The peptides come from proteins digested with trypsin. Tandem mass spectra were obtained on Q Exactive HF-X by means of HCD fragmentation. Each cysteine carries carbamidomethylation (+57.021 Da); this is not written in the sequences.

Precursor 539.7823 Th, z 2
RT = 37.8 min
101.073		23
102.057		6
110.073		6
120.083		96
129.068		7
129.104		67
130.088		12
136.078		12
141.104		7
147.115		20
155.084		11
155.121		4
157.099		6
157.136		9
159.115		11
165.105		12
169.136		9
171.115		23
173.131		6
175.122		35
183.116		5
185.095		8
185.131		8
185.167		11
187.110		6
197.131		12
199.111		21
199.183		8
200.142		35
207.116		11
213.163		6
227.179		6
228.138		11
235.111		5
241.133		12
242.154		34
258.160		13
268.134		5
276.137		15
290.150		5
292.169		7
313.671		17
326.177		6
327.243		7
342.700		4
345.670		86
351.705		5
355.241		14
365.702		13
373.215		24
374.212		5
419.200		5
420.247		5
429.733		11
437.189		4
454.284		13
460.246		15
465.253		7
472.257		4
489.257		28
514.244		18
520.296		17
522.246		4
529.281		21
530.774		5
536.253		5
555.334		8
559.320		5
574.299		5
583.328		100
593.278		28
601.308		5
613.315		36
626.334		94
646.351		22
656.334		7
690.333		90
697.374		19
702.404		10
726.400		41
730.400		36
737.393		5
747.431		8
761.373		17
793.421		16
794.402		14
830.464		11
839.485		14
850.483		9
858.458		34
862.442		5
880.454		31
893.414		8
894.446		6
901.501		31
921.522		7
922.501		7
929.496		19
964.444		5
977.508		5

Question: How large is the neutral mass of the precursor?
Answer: 1077.550 Da [(m/z − 1.00728) × 2].

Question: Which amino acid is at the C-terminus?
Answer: Lysine, written K.

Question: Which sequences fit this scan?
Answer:
* TPSFSVSPEK - 0.99

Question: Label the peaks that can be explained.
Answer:
immonium E	102.057
immonium F	120.083
y1-H2O	129.104
y1-NH3	130.088
y1	147.115
a2	171.115
b2	199.111
b3-H2O	268.134
y3	373.215
y4	460.246
y9²⁺	489.257
precursor-H2O²⁺	530.774
y5	559.320
b6-H2O	601.308
y6	646.351
y7	793.421
y8-H2O	862.442
y8	880.454
y9	977.508

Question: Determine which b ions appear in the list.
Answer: b2.